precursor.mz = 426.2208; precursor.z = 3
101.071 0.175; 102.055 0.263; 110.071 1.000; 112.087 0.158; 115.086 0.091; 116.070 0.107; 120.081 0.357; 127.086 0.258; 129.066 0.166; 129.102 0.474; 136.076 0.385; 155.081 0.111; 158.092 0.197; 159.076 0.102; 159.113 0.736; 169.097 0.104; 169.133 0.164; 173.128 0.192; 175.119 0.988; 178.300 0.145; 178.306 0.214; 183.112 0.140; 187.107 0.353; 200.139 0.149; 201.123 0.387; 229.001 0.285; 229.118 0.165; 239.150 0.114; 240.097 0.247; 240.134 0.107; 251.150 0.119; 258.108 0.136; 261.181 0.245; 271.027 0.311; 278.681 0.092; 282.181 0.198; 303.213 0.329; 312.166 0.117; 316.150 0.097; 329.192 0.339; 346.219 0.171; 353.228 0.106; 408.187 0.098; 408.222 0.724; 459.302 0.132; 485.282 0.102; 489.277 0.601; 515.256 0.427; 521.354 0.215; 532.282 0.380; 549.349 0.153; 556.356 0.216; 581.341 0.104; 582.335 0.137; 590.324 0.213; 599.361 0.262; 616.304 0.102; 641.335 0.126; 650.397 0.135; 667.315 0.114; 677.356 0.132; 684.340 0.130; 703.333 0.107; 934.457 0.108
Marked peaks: none made
Ranked matches: none found

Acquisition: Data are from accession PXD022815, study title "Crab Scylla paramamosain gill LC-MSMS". The sample analysed here came from Scylla paramamosain. Digested with trypsin. Run on Orbitrap Fusion Lumos, fragmented with HCD.